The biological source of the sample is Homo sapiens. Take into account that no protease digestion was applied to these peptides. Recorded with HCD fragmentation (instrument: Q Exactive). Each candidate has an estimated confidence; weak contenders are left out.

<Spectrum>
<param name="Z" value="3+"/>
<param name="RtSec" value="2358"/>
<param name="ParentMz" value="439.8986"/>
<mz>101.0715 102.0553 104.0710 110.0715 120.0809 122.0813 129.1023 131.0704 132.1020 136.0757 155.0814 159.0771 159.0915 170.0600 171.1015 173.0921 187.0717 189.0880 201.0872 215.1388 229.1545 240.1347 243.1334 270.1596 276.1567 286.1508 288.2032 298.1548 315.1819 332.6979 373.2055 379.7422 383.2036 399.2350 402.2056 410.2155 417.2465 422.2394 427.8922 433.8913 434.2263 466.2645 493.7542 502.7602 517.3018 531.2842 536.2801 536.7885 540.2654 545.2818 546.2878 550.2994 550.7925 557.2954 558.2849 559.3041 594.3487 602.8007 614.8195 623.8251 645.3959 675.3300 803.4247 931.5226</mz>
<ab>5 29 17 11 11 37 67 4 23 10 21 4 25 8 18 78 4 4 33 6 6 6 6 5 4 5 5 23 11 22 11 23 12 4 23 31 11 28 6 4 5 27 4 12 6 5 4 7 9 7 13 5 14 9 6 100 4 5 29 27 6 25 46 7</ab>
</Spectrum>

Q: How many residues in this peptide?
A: Length: 10 residues.

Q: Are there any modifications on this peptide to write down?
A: Modifications to report: none.

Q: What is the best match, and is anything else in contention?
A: AEWKKEEERL
P(correct): 0.99

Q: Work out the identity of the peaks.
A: 102.06 is imm. E | 132.10 is y1 | 159.09 is imm. W | 173.09 is a2 | 201.09 is b2 | 286.15 is int. ER | 288.20 is y2 | 315.18 is int. WK | 373.21 is y8 3+ | 399.24 is y3-H2O | 417.25 is y3 | 433.89 is precursor-H2O 3+ | 434.23 is precursor-NH3 3+ | 466.26 is y7 2+ | 546.29 is y4 | 550.30 is y8-H2O 2+ | 550.79 is y8-NH3 2+ | 559.30 is y8 2+ | 614.82 is y9-H2O 2+ | 623.83 is y9 2+ | 675.33 is y5 | 803.42 is y6 | 931.52 is y7